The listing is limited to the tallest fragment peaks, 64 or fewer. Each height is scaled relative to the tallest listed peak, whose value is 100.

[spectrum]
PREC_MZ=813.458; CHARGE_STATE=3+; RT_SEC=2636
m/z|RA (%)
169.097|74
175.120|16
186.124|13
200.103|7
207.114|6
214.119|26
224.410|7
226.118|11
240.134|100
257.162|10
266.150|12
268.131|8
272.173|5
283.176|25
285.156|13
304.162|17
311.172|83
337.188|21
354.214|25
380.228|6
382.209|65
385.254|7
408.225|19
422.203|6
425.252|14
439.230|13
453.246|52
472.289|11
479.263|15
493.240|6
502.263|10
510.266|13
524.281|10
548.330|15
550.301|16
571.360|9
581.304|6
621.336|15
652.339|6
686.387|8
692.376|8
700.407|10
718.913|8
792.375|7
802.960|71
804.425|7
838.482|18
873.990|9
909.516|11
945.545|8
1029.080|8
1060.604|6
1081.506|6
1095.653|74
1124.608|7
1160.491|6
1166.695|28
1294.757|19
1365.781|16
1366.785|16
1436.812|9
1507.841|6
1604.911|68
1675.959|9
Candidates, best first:
* AAAPAPAAAAAPAAAQAPK(cam)LEVSPLR (likely, 70%)
Fragment ions: internal AP = 169.097 | y1 = 175.120 | a3 = 186.124 | internal AQ = 200.103 | b3 = 214.119 | internal AAP = 240.134 | internal PAP = 266.150 | a4 = 283.176 | internal AAAA = 285.156 | b4 = 311.172 | internal APAP = 337.188 | a5 = 354.214 | b5 = 382.209 | y3 = 385.254 | internal PAPAA = 408.225 | internal PAAAQ = 439.230 | internal PAAAAA = 453.246 | y4 = 472.289 | b6 = 479.263 | internal PAAAQA = 510.266 | y9²⁺ = 548.330 | b7 = 550.301 | y5 = 571.360 | b8 = 621.336 | b9 = 692.376 | y6 = 700.407 | y13²⁺ = 718.913 | y15²⁺ = 802.960 | b19-H2O²⁺ = 804.425 | y16²⁺ = 838.482 | y17²⁺ = 873.990 | y18²⁺ = 909.516 | y21²⁺ = 1029.080 | y9 = 1095.653 | y10 = 1166.695 | y11 = 1294.757 | y12 = 1365.781 | y12 M+1 = 1366.785 | y13 = 1436.812 | y14 = 1507.841 | y15 = 1604.911 | y16 = 1675.959

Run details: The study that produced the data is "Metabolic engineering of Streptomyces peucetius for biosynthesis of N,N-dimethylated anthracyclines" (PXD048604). Sample from Streptomyces peucetius subsp. caesius. Proteins were proteolysed with trypsin. Fragment spectra were generated by HCD and measured on Q Exactive HF.